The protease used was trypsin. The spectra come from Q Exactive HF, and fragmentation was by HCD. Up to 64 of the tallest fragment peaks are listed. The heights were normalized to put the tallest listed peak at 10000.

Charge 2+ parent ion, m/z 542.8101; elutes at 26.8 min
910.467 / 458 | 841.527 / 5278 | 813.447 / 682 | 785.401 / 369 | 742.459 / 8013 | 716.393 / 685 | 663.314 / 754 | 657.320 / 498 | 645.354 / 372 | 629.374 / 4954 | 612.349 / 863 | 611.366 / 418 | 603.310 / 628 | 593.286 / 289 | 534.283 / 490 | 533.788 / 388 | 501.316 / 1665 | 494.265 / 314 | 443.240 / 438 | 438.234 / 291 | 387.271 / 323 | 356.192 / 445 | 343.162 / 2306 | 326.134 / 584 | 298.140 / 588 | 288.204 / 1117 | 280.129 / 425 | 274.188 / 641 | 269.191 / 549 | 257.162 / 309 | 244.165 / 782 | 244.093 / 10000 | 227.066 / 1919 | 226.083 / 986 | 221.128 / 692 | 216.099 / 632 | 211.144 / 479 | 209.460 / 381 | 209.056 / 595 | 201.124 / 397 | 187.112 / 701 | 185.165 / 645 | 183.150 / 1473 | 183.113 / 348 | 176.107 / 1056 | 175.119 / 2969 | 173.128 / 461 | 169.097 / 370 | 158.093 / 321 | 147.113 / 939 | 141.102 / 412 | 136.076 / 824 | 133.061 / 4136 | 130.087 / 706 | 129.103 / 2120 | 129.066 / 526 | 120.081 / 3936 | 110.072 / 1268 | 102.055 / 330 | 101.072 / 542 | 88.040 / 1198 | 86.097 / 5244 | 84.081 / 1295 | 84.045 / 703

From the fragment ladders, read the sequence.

Precursor: m/z 542.8101; charge: 2+; neutral mass: 1083.606 Da.

y ions read from the C-terminal end; the starting point is water plus a proton (19.018):
y1 175.119: +156.101 = R
y2 274.188: +99.069 = V
y3 387.271: +113.083 = L/I
y4 501.316: +114.045 = N
y5 629.374: +128.058 = Q
y6 742.459: +113.085 = L/I
y7 841.527: +99.068 = V
Gap between the last y ion and the whole peptide (MH+): 243.09 = possibly D + Q, or E + N, or G + W

b ladder as read from the N-terminus, with a proton (1.007) as the base:
b2 244.093: +243.086 = possibly D + Q, or E + N, or G + W
b3 343.162: +99.069 = V

Result: <gap 243.086>VLQNLVR, incomplete where a mass is shown. Leu and Ile weigh the same, so both are written L.

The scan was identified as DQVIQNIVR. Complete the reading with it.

243.086: DQ, 243.086 by calculation
Calculated mass 1083.604 Da; observed 1083.606 Da.

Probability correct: 0.99
Interpreted peaks: 244.093 b2; 742.459 y6; 841.527 y7; 86.097 imm. L/I; 629.374 y5; 175.119 y1; 343.162 b3; 227.066 b2-NH3; 501.316 y4; 88.040 a1; 226.083 b2-H2O; 612.349 y5-NH3; 84.045 imm. Q-NH3; 274.188 y2; 216.099 a2; 326.134 b3-NH3; 101.072 imm. Q; 356.192 internal IQN; 387.271 y3; 158.093 y1-NH3; 257.162 y2-NH3; 438.234 b4-H2O